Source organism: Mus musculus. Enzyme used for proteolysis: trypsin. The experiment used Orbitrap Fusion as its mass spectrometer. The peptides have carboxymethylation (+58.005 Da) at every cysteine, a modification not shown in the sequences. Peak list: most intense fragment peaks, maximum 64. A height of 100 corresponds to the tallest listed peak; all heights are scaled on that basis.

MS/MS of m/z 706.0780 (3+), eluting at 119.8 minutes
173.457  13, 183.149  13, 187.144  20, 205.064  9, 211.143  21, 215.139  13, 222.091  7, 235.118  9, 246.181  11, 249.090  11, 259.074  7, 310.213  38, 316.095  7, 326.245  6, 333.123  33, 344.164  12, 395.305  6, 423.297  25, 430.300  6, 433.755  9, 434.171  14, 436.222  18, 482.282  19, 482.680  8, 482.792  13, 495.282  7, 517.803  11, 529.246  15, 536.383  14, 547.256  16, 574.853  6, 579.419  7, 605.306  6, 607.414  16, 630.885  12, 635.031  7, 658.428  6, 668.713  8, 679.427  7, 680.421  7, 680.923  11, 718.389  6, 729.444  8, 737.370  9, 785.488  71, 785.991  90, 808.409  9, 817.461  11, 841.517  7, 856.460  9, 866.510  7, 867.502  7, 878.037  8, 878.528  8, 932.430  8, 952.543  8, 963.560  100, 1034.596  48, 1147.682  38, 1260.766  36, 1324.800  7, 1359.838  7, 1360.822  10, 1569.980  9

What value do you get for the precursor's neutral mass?
By the relation M = (m/z − 1.00728) × 3, M is 2115.212 Da.

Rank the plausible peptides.
LTM[Oxidation]GQPLVILAPHAVEALVK (99%)

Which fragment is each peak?
internal PL-CO (183.15), a_2 (187.14), internal M[Oxidation]G (205.06), internal PL (211.14), b_2 (215.14), internal PH (235.12), y_2 (246.18), internal TM[Oxidation] (249.09), internal PLV (310.21), internal LVI (326.25), internal M[Oxidation]GQ (333.12), b_3-H2O (344.16), internal PLVI (423.30), y_4 (430.30), y_8++ (433.76), internal TM[Oxidation]GQ (434.17), y_9++ (482.28), y_10++ (517.80), b_5-H2O (529.25), internal PLVIL (536.38), b_5 (547.26), internal PHAVEA (605.31), internal PLVILA (607.41), y_12++ (630.89), y_13++ (680.42), y_13++ isotope (680.92), y_7 (729.44), y_15++ (785.49), y_15++ isotope (785.99), b_8 (856.46), y_8 (866.51), y_17++ (878.04), y_9 (963.56), y_10 (1034.60), y_11 (1147.68), y_12 (1260.77), y_13 (1359.84), y_15 (1569.98)

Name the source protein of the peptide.
Gag-Pol polyprotein (gag-pro-pol, G4V4Z1), residues 1083 to 1102 (not unique: other genes encoding it, 8).